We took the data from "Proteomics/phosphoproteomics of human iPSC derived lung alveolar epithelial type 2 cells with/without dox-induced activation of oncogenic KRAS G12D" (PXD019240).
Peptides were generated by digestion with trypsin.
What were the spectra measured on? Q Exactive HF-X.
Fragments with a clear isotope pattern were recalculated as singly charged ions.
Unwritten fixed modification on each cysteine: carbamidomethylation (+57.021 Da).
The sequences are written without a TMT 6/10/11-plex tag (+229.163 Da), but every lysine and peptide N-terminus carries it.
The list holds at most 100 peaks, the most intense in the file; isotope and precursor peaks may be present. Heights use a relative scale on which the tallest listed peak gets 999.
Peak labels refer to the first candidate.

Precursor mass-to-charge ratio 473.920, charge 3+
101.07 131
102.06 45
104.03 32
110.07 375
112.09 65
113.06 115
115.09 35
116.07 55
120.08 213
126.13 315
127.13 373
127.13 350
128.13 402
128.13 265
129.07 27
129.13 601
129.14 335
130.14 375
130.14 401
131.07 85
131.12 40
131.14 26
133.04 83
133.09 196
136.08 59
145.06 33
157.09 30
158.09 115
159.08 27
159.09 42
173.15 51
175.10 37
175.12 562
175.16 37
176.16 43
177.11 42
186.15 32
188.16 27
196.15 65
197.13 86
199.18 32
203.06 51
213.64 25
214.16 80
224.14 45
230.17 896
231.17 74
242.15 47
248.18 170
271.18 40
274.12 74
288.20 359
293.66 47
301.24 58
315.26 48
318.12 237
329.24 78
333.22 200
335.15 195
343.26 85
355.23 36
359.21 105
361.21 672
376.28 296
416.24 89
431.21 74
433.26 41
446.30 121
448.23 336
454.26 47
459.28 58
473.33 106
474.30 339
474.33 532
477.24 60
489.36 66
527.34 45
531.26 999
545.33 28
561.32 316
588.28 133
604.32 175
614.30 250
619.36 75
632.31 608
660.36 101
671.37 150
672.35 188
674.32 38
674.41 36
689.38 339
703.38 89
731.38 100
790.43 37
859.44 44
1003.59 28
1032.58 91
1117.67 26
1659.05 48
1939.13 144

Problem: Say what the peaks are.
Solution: y1 = 175.12, y2 = 335.15, y3 = 448.23, y4 = 561.32, y5 = 689.38, b1 = 359.21, b2 = 416.24, b3 = 531.26, b4 = 632.31, b5 = 731.38, b6 = 859.44, y1-NH3 = 158.09, y2-NH3 = 318.12, y3-NH3 = 431.21, y5-NH3 = 672.35, b4-H2O = 614.30, a4 = 604.32, a5 = 703.38, int. QLL = 355.23, imm. Q = 101.07, imm. E = 102.06, imm. R-NH3 = 112.09, imm. C(cam) = 133.04, tag ion = 230.17, tag reporter = 126.13, tag reporter = 127.13, tag reporter = 127.13, tag reporter = 128.13, tag reporter = 128.13, tag reporter = 129.13, tag reporter = 129.14, tag reporter = 130.14, tag reporter = 130.14, tag reporter = 131.14, tag ion M+1 = 231.17

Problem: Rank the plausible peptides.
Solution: EGDTVQLLCR
Match probability: 0.99
Other candidates: none

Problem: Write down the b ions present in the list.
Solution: b1, b2, b3, b4, b5 and b6.

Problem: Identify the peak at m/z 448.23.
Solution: Peak at m/z 448.23, assigned y3: the last 3 residues (LCR), charge 1+.